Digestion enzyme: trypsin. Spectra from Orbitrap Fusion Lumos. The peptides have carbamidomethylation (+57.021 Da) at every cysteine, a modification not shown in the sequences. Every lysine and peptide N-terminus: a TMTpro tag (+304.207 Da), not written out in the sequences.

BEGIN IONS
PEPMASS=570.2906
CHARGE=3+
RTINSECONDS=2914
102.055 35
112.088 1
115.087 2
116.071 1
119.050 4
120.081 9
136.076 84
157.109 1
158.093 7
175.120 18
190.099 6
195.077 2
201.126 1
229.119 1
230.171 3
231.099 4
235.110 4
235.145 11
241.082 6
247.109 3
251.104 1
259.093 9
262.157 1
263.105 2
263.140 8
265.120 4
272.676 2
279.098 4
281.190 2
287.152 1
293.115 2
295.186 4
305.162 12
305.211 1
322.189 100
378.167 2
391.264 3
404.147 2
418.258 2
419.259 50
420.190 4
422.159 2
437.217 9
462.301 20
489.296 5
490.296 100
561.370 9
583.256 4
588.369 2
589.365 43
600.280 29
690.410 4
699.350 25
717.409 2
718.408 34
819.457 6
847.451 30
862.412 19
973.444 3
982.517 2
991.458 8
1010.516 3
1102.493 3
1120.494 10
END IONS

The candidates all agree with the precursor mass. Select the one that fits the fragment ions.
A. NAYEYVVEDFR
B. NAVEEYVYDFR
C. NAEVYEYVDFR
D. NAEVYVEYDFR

Option: B; peptide: NAVEEYVYDFR. Counting the matched b and y ions gives 5 for A, 14 for B, 9 for C and 8 for D.

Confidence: 99%
Fragment annotation: 102.06 immonium E | 112.09 immonium R-NH3 | 120.08 immonium F | 136.08 immonium Y | 157.11 y1-H2O | 158.09 y1-NH3 | 175.12 y1 | 201.13 int(VE-CO) | 229.12 int(VE) | 231.10 int(EE-CO) | 235.11 int(DF-CO) | 235.15 int(YV-CO) | 241.08 int(EE-H2O) | 251.10 int(YD-CO) | 259.09 int(EE) | 263.11 int(DF) | 263.14 int(YV) | 265.12 int(EY-CO) | 279.10 int(YD) | 293.12 int(EY) | 305.16 y2-NH3 | 322.19 y2 | 378.17 int(VYD) | 391.26 a1 | 404.15 int(EEY-H2O) | 419.26 b1 | 420.19 y3-NH3 | 422.16 int(EEY) | 437.22 y3 | 462.30 a2 | 490.30 b2 | 561.37 a3 | 583.26 y4-NH3 | 589.37 b3 | 600.28 y4 | 690.41 a4 | 699.35 y5 | 718.41 b4 | 819.46 a5 | 847.45 b5 | 862.41 y6 | 973.44 y7-H2O | 982.52 a6 | 991.46 y7 | 1010.52 b6 | 1102.49 y8-H2O | 1120.49 y8